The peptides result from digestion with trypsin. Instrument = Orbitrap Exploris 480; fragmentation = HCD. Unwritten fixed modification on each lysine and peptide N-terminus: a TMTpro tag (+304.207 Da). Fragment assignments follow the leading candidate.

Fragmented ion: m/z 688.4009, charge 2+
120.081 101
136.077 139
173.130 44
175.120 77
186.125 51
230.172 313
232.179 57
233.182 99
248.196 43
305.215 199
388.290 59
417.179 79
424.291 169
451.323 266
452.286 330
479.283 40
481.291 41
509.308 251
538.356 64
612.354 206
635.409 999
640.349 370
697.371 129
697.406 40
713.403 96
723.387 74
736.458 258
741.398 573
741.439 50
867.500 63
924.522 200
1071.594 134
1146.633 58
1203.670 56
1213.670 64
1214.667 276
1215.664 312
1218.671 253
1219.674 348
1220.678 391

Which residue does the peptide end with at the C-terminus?
It is lysine (K).

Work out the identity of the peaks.
451.323 is y1 +K; 538.356 is y2 +S; 635.409 is y3 +P; 736.458 is y4 +T; 867.500 is y5 +M; 924.522 is y6 +G; 452.286 is b1 +F; 509.308 is b2 +G; 640.349 is b3 +M; 741.398 is b4 +T; 723.387 is b4-18; 424.291 is a1; 612.354 is a3; 713.403 is a4; 120.081 is imm F; 305.215 is cleaved tag

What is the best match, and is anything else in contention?
FGMTPSK
Certainty: 0.99
Alternative assignments: none found

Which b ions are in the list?
b1, b2, b3 and b4.

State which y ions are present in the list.
y1, y2, y3, y4, y5 and y6.

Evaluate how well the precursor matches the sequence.
The calculated m/z equals 688.3986; accordingly, the error equals +3.3 ppm.